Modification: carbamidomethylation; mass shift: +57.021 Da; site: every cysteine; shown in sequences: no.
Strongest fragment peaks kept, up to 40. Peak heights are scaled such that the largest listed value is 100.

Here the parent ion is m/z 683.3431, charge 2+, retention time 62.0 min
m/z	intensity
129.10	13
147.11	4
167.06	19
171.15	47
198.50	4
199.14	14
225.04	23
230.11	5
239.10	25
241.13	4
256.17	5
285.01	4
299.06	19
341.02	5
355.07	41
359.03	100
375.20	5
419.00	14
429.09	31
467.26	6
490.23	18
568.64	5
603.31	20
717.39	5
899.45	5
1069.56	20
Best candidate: VVGLS[Phospho]NLLDNNK
Confidence: 99%
Modifications: phosphorylation on S5
Molecular formula: C55H97N16O22P
Explained intensity: 33%
Bonds covered: 6 of 11
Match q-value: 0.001
Stretches of unproven order: L4-L7
Assigned peaks: 147.11: y1, 375.20: y3, 490.23: y4, 603.31: y5, 199.14: b2, 256.17: b3, 129.10: y1-H2O, 899.45: y8-H3PO4, 1069.56: y10-H3PO4, 171.15: a2

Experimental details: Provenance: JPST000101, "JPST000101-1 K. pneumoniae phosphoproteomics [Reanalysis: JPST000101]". Origin (species): Klebsiella pneumoniae. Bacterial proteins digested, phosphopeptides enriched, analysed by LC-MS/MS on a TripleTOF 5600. Conditions of this sample: extract: phosphopeptide enrichment. The sample was digested using trypsin. Spectra from TripleTOF 5600.